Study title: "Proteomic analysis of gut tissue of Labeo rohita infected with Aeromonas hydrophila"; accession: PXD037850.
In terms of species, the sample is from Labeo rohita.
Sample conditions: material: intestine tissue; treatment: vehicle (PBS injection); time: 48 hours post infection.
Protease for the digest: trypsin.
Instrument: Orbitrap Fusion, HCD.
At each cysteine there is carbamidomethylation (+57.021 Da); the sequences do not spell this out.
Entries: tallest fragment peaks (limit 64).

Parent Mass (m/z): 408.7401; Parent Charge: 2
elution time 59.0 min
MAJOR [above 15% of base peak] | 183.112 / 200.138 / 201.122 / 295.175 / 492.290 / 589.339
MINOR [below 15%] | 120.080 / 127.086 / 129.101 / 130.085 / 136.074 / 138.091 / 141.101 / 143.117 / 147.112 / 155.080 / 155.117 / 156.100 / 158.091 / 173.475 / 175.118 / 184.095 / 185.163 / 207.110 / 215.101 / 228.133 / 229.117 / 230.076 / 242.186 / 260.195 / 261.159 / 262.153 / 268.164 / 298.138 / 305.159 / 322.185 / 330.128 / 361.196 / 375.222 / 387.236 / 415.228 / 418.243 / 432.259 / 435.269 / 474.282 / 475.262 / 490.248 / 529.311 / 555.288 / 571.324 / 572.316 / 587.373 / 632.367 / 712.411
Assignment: NIPGLFR
Confidence: 0.99
Modifications: none
Chemical formula: C38H61N11O9
Calculated monoisotopic mass: 815.4654 Da
Mass error: +0.3 ppm
Explained intensity: 62%
Bonds covered: 5 of 6
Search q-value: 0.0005
From protein: Fibrillin-1 (ROHU_027527, A0A498M6Z5)
Precursor neutral mass: 815.466 Da
Residues the ladder does not order: N1-I2
Interpreted peaks:
120.080,F immonium
127.086,internal-PG-CO
155.080,internal-PG
158.091,y1-NH3
175.118,y1
200.138,a2
228.133,b2
261.159,internal-LF
268.164,internal-IPG
295.175,y5 2+
305.159,y2-NH3
322.185,y2
415.228,internal-PGLF
418.243,y3-NH3
435.269,y3
474.282,y4-H2O
475.262,y4-NH3
492.290,y4
572.316,y5-NH3
589.339,y5